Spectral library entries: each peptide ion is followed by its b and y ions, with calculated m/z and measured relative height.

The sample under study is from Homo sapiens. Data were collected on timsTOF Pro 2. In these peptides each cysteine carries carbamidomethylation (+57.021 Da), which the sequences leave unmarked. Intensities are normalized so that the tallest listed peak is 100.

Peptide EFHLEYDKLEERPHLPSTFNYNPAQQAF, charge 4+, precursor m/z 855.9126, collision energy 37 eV
493.241   100% <y4>
912.439   89% <b14(2+)>
1323.635   76% <b21(2+)>
564.278   72% <y5>
652.812   71% <b10(2+)>
661.330   65% <y6>
414.177   63% <b3>
237.123   62% <y2>
365.182   46% <y3>
1380.656   46% <b22(2+)>
934.394   44% <b7>
1242.103   43% <b20(2+)>
968.981   40% <b15(2+)>
1111.547   38% <b18(2+)>
1185.082   37% <b19(2+)>
994.492   36% <y17(2+)>
527.261   32% <b4>
1062.489   31% <b8>
775.373   31% <y7>
1180.077   8% <y20(2+)>

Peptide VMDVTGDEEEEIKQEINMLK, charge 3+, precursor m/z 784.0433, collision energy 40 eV
346.143   100% <b3>
1060.507   99% <y18(2+)>
445.212   73% <b4>
953.459   71% <y16(2+)>
816.911   66% <y13(2+)>
847.350   63% <b8>
1126.027   60% <y19(2+)>
752.390   59% <y12(2+)>
687.869   54% <y11(2+)>
902.935   54% <y15(2+)>
747.407   46% <y6>
874.425   44% <y14(2+)>
980.446   43% <b17(2+)>
603.281   40% <b6>
502.284   38% <y8(2+)>
1116.645   38% <y9>
505.280   36% <y4>
260.197   35% <y2>
875.466   35% <y7>
1003.560   34% <y8>
391.237   31% <y3>
1245.687   20% <y10>
1002.993   12% <y17(2+)>
231.116   11% <b2>

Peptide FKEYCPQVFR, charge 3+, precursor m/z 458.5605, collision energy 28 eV
646.367   100% <y5>
421.256   85% <y3>
322.187   50% <y2>
568.277   48% <b4>
405.213   43% <b3>
549.314   42% <y4>
953.419   35% <b7>
825.360   25% <b6>
728.307   20% <b5>
806.398   19% <y6>
1098.504   17% <y8>

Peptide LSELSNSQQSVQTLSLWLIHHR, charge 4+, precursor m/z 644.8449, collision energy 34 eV
702.399   100% <y11(2+)>
861.484   76% <y6>
562.321   75% <y4>
795.449   67% <y13(2+)>
751.933   64% <y12(2+)>
675.405   57% <y5>
531.304   50% <y8(2+)>
443.250   40% <b4>
1061.600   38% <y8>
731.357   35% <b7>
923.508   33% <y15(2+)>
330.166   28% <b3>
312.178   24% <y2>
587.846   23% <y9(2+)>
974.568   20% <y7>
859.478   18% <y14(2+)>
449.237   18% <y3>
225.122   15% <y3(2+)>
1174.684   14% <y9>
1074.506   13% <b10>
431.246   13% <y6(2+)>
644.325   13% <b6>
638.370   12% <y10(2+)>
859.416   12% <b8>
487.788   12% <y7(2+)>
987.474   11% <b9>
1275.732   11% <y10>
967.024   9% <y16(2+)>
1067.561   8% <y18(2+)>
530.282   8% <b5>
1024.045   8% <y17(2+)>
1403.791   7% <y11>
1188.625   5% <y20(2+)>

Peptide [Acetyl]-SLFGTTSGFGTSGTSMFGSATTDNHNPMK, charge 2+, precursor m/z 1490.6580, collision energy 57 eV
375.206   100% <y3>
740.351   84% <y6>
1272.564   72% <y12>
940.441   61% <b9>
1057.473   56% <y9>
548.271   46% <b5>
956.425   46% <y8>
793.373   15% <b8>

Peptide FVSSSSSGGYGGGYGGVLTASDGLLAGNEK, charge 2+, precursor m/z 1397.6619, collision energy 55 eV
801.446   100% <y8>
447.220   74% <y4>
518.257   68% <y5>
682.304   68% <b7>
631.341   63% <y6>
916.473   48% <y9>
1293.538   34% <b14>
1003.505   32% <y10>
390.198   29% <y3>
739.326   22% <b8>
1175.590   20% <y12>
959.411   7% <b10>

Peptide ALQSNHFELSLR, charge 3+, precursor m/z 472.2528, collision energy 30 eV
764.430   100% <y6>
901.489   58% <y7>
451.248   58% <y7(2+)>
375.235   54% <y3>
617.362   48% <y5>
488.319   43% <y4>
551.786   37% <y9(2+)>
326.164   36% <b6(2+)>
1102.564   30% <y9>
288.203   23% <y2>
1015.532   14% <y8>
309.184   5% <y5(2+)>

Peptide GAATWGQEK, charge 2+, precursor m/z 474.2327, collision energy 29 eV
301.151   100% <b4>
748.362   86% <y6>
276.155   83% <y2>
819.400   81% <y7>
672.310   62% <b7>

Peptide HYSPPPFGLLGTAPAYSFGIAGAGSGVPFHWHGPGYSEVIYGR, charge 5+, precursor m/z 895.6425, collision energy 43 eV
986.494   100% <y8>
291.637   97% <b5(2+)>
736.399   92% <y6>
753.891   89% <b15(2+)>
442.208   83% <b8(2+)>
340.164   83% <b6(2+)>
952.473   81% <b18(2+)>
1043.516   74% <y9>
1101.529   72% <y20(2+)>
582.267   63% <b5>
1000.992   62% <y17(2+)>
413.698   60% <b7(2+)>
498.751   58% <b9(2+)>
826.388   51% <b7>
301.130   49% <b2>
1287.145   49% <b27(2+)>
1359.664   49% <y26(2+)>
1073.044   48% <b21(2+)>
1101.555   48% <b22(2+)>
1073.019   45% <y19(2+)>
1109.578   44% <b10>
951.458   43% <y16(2+)>
1237.611   43% <b26(2+)>
388.162   43% <b3>
485.214   43% <b4>
1201.077   43% <y23(2+)>
883.410   42% <b8>
1165.559   42% <y22(2+)>
1166.599   42% <b11>
996.494   41% <b9>
1165.584   38% <b24(2+)>
760.868   38% <y13(2+)>
1137.048   33% <y21(2+)>
829.397   32% <y14(2+)>
1286.130   31% <y25(2+)>
1197.590   30% <y11>
823.431   23% <y7>
679.320   5% <b6>